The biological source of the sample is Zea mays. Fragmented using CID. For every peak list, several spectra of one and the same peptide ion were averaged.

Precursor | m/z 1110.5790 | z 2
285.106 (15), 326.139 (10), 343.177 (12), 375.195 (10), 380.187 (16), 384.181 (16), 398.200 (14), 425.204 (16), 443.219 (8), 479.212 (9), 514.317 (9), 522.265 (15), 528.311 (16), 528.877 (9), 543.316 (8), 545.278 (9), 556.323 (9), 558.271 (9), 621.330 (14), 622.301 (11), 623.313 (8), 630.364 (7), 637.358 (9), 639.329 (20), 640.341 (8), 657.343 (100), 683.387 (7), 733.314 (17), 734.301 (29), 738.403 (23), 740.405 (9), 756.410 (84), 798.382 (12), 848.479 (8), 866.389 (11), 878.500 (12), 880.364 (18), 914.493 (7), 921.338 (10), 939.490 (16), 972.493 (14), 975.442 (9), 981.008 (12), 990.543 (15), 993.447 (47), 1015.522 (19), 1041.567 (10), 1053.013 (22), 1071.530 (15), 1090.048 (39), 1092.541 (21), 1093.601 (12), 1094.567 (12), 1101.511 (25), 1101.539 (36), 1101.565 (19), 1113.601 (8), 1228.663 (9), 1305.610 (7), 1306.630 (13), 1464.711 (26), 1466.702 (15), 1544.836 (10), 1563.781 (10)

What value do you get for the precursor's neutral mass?
2219.143 Da; that is (m/z − 1.00728) times 2.

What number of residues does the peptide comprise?
22 amino acid residues.

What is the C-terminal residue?
It is arginine (R).

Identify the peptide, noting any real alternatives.
GGQTVTLVGTTLVLFGGEDAER (prob. 0.99)

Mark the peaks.
326.139: b4-H2O | 375.195: y3 | 425.204: b5-H2O | 443.219: b5 | 639.329: b7-H2O | 640.341: b7-H2O M+1 | 657.343: b7 | 733.314: y7 | 738.403: b8-H2O | 756.410: b8 | 880.364: y8 | 914.493: b10 | 975.442: y9-H2O | 981.008: y19-NH3++ | 993.447: y9 | 1015.522: b11 | 1092.541: y10 | 1101.565: precursor-H2O++ | 1306.630: y12 | 1464.711: y14 | 1544.836: b16 | 1563.781: y15